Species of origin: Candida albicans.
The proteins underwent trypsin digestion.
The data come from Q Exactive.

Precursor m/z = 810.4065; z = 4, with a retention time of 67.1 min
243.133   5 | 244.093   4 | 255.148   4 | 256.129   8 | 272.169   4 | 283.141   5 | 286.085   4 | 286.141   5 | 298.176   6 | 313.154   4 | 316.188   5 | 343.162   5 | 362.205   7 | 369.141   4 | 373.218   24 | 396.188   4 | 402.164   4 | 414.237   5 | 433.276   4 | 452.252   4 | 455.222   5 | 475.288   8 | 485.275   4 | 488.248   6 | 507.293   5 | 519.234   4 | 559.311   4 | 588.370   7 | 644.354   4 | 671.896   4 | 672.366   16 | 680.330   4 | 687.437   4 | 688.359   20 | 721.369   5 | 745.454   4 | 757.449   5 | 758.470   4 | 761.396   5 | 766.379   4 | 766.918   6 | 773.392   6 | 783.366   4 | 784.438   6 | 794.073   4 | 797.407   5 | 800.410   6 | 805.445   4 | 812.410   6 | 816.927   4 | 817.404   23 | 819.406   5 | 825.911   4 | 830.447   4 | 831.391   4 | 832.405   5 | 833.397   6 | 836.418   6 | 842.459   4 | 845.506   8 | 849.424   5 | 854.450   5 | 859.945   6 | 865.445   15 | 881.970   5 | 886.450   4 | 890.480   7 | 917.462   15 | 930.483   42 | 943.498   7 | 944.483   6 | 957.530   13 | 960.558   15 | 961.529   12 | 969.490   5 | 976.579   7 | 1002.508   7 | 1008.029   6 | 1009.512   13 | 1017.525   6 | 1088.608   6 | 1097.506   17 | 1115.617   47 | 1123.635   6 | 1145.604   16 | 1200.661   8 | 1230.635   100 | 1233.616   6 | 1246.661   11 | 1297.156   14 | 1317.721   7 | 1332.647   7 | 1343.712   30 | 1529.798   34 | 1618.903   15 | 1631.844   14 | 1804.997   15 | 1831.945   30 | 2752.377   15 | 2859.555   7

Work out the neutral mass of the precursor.
3237.597 Da, i.e. (m/z − 1.00728) × 4.

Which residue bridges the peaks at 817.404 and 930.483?
The separation is 113.079, consistent with leucine or isoleucine (L/I) at residue mass 113.084.

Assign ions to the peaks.
272.169 [y(2) +PR] | 373.218 [y(3) +T] | 488.248 [y(4) +D] | 688.359 [y(6) +SL] | 817.404 [y(7) +E] | 930.483 [y(8) +L] | 1115.617 [y(10) +GK] | 1230.635 [y(11) +N[Deamidated]] | 1343.712 [y(12) +L] | 672.366 [y(12)++] | 1529.798 [y(13) +W] | 943.498 [y(16)++ +DQL] | 1145.604 [y(19)++ +FEK] | 1297.156 [y(22)++ +SES] | 1332.647 [y(23)++ +A] | 316.188 [b(3) +TLT] | 255.148 [y(2)-NH3] | 298.176 [b(3)-H2O] | 243.133 [int LE] | 244.093 [int DQ] | 286.141 [int LN[Deamidated]G] | 414.237 [int LN[Deamidated]GK] | 485.275 [int KDQL]

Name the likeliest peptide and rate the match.
TLTTASASESFEKDQLWLN[Deamidated]GKLESLDTPR
Confidence: high, 99%
Alternatives: n/a

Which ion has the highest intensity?
Assignment for m/z 1230.635: y(11), i.e. the last 11 residues (NGKLESLDTPR), charge 1+.

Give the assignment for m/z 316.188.
The peak at m/z 316.188 comes from b(3), that is, the first 3 residues (TLT), charge 1+.